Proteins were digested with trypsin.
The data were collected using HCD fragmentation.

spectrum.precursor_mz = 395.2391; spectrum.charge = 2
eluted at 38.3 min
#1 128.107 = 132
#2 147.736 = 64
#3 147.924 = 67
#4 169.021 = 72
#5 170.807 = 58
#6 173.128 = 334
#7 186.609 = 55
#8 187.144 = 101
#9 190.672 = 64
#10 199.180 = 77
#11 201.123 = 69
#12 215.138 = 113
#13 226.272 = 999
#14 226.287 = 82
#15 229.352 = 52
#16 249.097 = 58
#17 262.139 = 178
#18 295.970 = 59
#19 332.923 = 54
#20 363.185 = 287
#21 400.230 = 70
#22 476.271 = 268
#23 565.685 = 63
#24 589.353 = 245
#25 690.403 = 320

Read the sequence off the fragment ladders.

With a charge of 2+, the precursor at m/z 395.2391 amounts to 788.464 Da as a neutral molecule.

y ions: C-terminus first, starting mass water plus a proton (19.018):
y2 262.139: +243.121 = a gap (could be D + K, or R + S, in either order)
y3 363.185: +101.046 = T
y4 476.271: +113.086 = L/I
y5 589.353: +113.082 = L/I
y6 690.403: +101.050 = T
How far from the last y ion to MH+? 99.07 = V

What the steps support is VTLLT[gap 243.121]; they leave the rest open. Each L may be isoleucine.

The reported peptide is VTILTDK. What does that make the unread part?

243.121 Da is DK, whose residues add up to 243.122.
Its calculated mass is 788.464 Da, and the precursor gives 788.464.

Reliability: 0.99
Peaks accounted for:
173.128  a2
187.144  TI-CO internal
201.123  b2
215.138  TI internal
262.139  y2
363.185  y3
476.271  y4
589.353  y5
690.403  y6